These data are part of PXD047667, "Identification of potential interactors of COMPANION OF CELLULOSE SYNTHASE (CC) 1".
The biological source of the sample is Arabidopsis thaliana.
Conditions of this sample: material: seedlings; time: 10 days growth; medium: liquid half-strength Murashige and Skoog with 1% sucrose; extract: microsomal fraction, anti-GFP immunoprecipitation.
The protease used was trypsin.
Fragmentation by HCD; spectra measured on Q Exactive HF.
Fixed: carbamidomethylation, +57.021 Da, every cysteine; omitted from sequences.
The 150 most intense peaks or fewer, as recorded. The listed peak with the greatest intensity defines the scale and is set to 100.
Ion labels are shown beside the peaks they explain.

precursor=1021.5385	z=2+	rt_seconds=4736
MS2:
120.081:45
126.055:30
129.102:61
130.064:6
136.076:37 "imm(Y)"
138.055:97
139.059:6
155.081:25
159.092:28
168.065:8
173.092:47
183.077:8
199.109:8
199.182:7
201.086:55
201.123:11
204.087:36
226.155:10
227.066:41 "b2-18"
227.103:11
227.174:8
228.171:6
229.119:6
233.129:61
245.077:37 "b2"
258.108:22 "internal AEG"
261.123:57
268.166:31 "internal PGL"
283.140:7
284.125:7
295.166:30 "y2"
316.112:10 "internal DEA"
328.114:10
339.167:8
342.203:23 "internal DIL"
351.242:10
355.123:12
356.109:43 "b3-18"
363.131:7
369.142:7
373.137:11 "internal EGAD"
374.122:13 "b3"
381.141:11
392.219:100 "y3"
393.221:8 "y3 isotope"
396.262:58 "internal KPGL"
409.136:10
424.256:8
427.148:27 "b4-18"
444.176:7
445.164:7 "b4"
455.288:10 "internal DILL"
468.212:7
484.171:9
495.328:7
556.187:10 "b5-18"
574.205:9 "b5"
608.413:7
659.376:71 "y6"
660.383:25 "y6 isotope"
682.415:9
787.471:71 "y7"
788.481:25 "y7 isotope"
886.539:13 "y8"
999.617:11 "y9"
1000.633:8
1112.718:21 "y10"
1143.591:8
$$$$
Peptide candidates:
- EDEAEGADILLVKPGLPYL 99%
Mods: none
Molecular formula: C93H148N20O31
Theoretical neutral mass: 2041.0619 Da
Mass error: +0.2 ppm
Termini: one end was not made by the enzyme
Residues the ladder does not order: E1-D2, G6-I9, P14-L16, Y18-L19